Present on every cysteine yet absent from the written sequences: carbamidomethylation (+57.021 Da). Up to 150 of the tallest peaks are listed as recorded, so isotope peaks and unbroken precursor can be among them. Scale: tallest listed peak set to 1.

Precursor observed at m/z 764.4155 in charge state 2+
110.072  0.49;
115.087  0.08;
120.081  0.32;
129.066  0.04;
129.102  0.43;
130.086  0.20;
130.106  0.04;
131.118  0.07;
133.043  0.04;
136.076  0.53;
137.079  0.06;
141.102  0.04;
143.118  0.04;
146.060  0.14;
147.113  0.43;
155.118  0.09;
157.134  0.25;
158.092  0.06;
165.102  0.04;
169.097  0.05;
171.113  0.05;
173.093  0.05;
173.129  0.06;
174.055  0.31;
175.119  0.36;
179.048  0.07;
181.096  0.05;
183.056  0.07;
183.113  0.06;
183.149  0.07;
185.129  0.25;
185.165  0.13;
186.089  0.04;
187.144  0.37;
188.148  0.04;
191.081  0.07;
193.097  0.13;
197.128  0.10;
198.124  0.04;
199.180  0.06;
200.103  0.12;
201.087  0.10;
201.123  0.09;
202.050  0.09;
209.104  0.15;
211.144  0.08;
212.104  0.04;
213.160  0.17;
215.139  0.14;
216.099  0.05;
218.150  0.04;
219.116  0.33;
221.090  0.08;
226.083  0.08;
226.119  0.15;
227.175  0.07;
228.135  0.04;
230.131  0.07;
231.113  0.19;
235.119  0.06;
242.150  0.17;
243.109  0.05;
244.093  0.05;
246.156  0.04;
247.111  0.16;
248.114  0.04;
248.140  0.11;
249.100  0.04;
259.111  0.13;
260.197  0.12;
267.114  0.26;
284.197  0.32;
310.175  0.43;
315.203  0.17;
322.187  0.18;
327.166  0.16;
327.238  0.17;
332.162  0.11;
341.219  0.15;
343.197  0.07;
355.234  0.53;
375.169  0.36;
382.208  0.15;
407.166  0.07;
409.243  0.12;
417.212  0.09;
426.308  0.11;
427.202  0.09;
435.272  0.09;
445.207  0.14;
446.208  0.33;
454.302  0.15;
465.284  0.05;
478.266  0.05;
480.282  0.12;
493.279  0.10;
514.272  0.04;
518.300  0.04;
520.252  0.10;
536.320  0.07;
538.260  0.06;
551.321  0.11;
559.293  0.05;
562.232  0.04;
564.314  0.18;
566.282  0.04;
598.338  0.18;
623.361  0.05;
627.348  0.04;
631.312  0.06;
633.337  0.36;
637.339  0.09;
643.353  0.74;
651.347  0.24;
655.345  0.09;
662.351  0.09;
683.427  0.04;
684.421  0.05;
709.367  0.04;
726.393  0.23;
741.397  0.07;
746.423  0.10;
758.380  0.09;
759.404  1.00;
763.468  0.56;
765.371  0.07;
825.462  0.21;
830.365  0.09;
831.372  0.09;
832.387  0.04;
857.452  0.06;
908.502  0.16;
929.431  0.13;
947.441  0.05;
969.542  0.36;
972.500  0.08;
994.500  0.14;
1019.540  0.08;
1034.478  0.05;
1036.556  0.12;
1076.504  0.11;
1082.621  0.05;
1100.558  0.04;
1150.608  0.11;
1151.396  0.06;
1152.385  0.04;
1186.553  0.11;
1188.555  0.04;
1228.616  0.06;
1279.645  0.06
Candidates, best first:
- M[Oxidation]VQALPLPPSYPAK	0.99
Modifications: oxidation on M1 | Calculated monoisotopic mass: 1526.8167 Da | Intensity explained: 26% | Bond coverage: 10 of 13 | Measured neutral mass: 1526.816 Da
Assignments: 129.102 (y1-H2O), 130.086 (y1-NH3), 130.106 (y1-H2O iso1), 136.076 (immonium Y), 137.079 (immonium Y iso1), 147.113 (y1), 183.113 (b2-CH4SO), 201.123 (y2-NH3), 218.150 (y2), 219.116 (a2), 247.111 (b2), 248.114 (b2 iso1), 315.203 (y3), 332.162 (int YPA), 375.169 (b3), 382.208 (b4-CH4SO), 445.207 (int PPSY), 446.208 (b4), 478.266 (y4), 559.293 (b5), 655.345 (int PLPPSY), 662.351 (y6), 741.397 (y7-H2O), 759.404 (y7), 969.542 (y9), 1082.621 (y10)

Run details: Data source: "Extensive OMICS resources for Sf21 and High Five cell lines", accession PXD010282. Organisms in this study: Spodoptera frugiperda and Trichoplusia ni. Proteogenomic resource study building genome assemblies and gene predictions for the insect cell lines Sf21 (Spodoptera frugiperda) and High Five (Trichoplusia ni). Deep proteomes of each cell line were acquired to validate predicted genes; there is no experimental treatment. Sample details: strain: Sf21; material: cells; extract: tryptic peptides, high pH reversed-phase prefractionated; method: MaxQuant Andromeda peak list, HCD FTMS. Proteins were subjected to digestion with trypsin. The software merged each recognised isotope cluster into one peak at charge 1.